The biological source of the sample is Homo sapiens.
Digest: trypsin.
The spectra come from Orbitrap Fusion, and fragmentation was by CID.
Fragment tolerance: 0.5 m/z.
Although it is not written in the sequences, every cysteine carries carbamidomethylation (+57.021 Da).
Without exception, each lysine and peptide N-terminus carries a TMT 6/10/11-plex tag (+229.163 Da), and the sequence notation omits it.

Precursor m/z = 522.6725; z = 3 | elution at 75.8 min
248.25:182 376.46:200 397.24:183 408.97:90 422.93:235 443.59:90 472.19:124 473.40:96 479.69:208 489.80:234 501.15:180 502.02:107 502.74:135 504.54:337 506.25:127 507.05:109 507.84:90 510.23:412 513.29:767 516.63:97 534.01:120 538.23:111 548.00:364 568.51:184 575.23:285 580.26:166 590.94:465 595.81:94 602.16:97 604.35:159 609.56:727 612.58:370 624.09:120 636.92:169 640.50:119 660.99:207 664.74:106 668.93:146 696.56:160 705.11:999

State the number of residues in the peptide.
Length: 9 residues.

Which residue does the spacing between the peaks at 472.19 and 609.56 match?
For a gap of 137.37, the match is histidine (H), with residue mass 137.06.

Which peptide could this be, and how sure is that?
KWALHILAR
Estimated probability: 0.99

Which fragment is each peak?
{"472.19": "y4", "609.56": "y5 +H", "397.24": "y7^2 +AL", "422.93": "b3^2 +KWA", "548.00": "b5^2 +LH", "604.35": "b6^2 +I", "660.99": "b7^2 +L", "696.56": "b8^2 +A"}